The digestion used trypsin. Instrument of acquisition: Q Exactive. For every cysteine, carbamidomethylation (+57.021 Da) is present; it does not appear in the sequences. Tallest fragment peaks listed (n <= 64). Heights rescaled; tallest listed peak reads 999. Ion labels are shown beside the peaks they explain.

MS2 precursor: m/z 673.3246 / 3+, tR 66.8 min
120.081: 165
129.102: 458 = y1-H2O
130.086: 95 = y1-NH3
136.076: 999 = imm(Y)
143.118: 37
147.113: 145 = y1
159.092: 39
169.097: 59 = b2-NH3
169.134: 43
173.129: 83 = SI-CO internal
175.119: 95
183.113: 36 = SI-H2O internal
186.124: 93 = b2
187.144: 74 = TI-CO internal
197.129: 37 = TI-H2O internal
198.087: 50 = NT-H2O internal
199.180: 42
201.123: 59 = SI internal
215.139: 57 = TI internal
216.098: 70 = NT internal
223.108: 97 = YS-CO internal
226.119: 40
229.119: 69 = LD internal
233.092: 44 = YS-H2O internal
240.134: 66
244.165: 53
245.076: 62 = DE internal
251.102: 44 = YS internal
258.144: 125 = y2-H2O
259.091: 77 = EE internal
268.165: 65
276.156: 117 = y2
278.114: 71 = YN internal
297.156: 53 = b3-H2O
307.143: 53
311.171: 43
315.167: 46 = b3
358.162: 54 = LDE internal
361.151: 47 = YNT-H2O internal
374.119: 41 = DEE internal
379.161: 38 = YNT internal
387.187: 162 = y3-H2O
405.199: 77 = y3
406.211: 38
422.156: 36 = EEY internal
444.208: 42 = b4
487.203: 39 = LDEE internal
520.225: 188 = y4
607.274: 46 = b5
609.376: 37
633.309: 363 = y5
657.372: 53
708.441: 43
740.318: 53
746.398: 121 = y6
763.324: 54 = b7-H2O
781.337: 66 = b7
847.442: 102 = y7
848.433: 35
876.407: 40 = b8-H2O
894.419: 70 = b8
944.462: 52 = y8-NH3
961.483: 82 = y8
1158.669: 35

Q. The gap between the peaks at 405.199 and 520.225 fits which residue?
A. The peaks are 115.026 apart, matching aspartate (D) with residue mass 115.027.

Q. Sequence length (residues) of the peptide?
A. Its length is 17 residues.

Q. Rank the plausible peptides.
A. GKEEYSSIYNTILDEEK (99%)

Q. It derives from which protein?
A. DUF2764 family protein (TDE_1380, Q73MX6), residues 167 to 183.

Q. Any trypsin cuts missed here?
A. 1, C-terminal to K2.